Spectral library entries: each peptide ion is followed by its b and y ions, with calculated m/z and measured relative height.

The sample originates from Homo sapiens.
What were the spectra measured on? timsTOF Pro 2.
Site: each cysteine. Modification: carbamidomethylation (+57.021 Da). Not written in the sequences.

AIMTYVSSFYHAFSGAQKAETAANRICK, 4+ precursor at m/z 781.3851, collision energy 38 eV
(730.886;100) y13^2
(307.143;90) y2
(761.409;82) y6
(1222.592;72) y22^2
(417.217;69) b4
(980.495;66) y18^2
(876.447;62) y16^2
(1135.560;61) y20^2
(1062.536;55) y9
(911.965;54) y17^2
(1261.668;54) y11
(1353.658;54) y24^2
(686.324;52) b12^2
(690.372;52) y5
(1272.127;51) y23^2
(1062.026;48) y19^2
(420.228;43) y3
(931.433;42) b17^2
(802.912;40) y15^2
(933.493;40) y8
(695.367;39) y12^2
(832.446;34) y7
(1133.573;29) y10
(580.280;28) b5
(759.396;7) y14^2

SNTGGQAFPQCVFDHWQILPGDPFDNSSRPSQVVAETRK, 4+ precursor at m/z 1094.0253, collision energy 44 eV
(616.269;100) b7
(1094.043;66) y20^2
(959.492;64) y17^2
(417.173;60) b5
(763.337;51) b8
(1094.007;50) b19^2
(1207.127;45) y22^2
(916.894;27) b16^2
(1394.616;16) b13

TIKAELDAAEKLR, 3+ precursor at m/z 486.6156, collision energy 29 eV
(622.354;100) y11^2
(687.415;38) y6
(558.306;30) y10^2
(915.526;29) y8
(522.788;27) y9^2
(1115.605;26) y10
(458.267;23) y8^2
(616.378;21) y5
(414.271;20) b4
(288.203;19) y2
(913.499;17) b9
(543.314;17) b5
(842.462;16) b8
(802.442;15) y7
(545.341;14) y4
(416.298;14) y3
(656.398;10) b6
(771.425;10) b7
(1044.568;3) y9

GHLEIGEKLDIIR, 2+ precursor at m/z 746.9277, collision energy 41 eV
(943.557;100) y8
(437.214;62) b4
(1056.641;58) y9
(1092.568;37) b10
(607.320;34) b6
(550.298;31) b5
(736.362;29) b7
(757.493;27) y6
(1185.684;27) y10
(401.287;27) y3
(308.172;26) b3
(1318.737;25) b12
(516.314;25) y4
(1205.652;25) b11
(886.536;24) y7
(195.088;23) b2
(629.398;18) y5
(864.457;14) b8
(1298.768;8) y11
(977.541;8) b9
(288.203;8) y2

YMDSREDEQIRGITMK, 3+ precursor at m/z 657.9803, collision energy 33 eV
(913.414;100) b15^2
(946.550;90) y8
(538.300;86) y9^2
(839.415;80) y14^2
(660.335;77) y11^2
(797.370;68) b13^2
(653.271;54) b5
(278.153;51) y2
(595.814;48) y10^2
(897.341;46) b7
(818.492;25) y7
(1026.383;11) b8

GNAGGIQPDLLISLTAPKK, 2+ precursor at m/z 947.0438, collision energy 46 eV
(470.236;100) b6
(357.152;76) b5
(1295.793;54) y12
(598.294;52) b7
(744.461;39) y7

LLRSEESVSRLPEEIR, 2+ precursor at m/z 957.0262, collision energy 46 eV
(643.341;100) y5
(288.203;69) y2
(1185.659;53) y10
(914.494;52) b8
(728.394;47) b6
(599.351;42) b5
(1270.711;20) b11

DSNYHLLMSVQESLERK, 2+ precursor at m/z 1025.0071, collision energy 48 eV
(843.400;100) b7
(1075.574;90) y9
(617.231;87) b5
(974.440;87) b8
(889.474;81) y7
(1206.615;78) y10
(730.315;76) b6
(480.173;72) b4
(1319.699;71) y11
(632.373;65) y5
(432.257;64) y3
(1061.472;62) b9
(1432.783;51) y12

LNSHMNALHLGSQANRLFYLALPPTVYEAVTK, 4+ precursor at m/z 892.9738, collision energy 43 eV
(552.800;100) y10^2
(1176.605;52) b21^2
(1233.147;48) b22^2
(594.801;41) b11^2
(1084.545;39) b19^2
(701.403;36) y13^2
(1219.658;32) y22^2
(509.748;30) b9^2
(737.865;29) b14^2
(1141.087;25) b20^2
(1003.013;24) b18^2
(418.266;24) y4
(1131.573;24) b10
(1104.594;23) y10
(1276.200;22) y23^2
(1007.541;21) y9
(609.342;20) y11^2
(1217.678;19) y11
(910.488;18) y8
(881.430;17) b8
(710.372;16) y6
(347.229;16) y3
(1018.489;16) b9
(1288.715;15) y12
(1401.799;15) y13
(768.346;15) b7
(1275.626;14) b12
(566.290;11) b10^2
(856.469;11) y15^2

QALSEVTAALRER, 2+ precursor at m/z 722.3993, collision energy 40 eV
(400.219;100) b4
(715.421;45) y6
(1131.612;39) y10
(816.469;29) y7
(915.537;29) y8
(1269.680;16) b12
(628.330;15) b6

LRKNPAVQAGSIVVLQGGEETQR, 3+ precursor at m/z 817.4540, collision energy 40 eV
(667.899;100) b13^2
(708.378;94) y13^2
(776.353;84) y7
(904.412;84) y8
(618.365;73) b12^2
(719.332;68) y6
(717.433;63) b14^2
(561.823;53) b11^2
(773.975;49) b15^2
(1215.633;47) y11
(509.252;43) y9^2
(779.489;42) b7
(907.547;42) b8
(608.320;41) y11^2
(836.437;40) y16^2
(489.796;39) b9^2
(518.307;39) b10^2
(398.287;39) b3
(558.786;38) y10^2
(1433.859;37) b14
(1122.638;35) b11
(959.547;34) b19^2
(866.515;33) b17^2
(1017.496;33) y9
(1138.621;33) b22^2
(452.710;33) y8^2
(970.016;31) y19^2
(1543.807;30) y15
(662.310;29) y5
(512.330;28) b4
(404.225;26) y3
(680.420;25) b6
(978.584;24) b9
(1334.790;22) b13
(838.004;21) b16^2
(533.268;21) y4
(1472.770;21) y14
(1546.943;18) b15
(1116.564;16) y10
(1035.606;13) b10
(1328.717;13) y12
(1235.722;11) b12
(1415.749;4) y13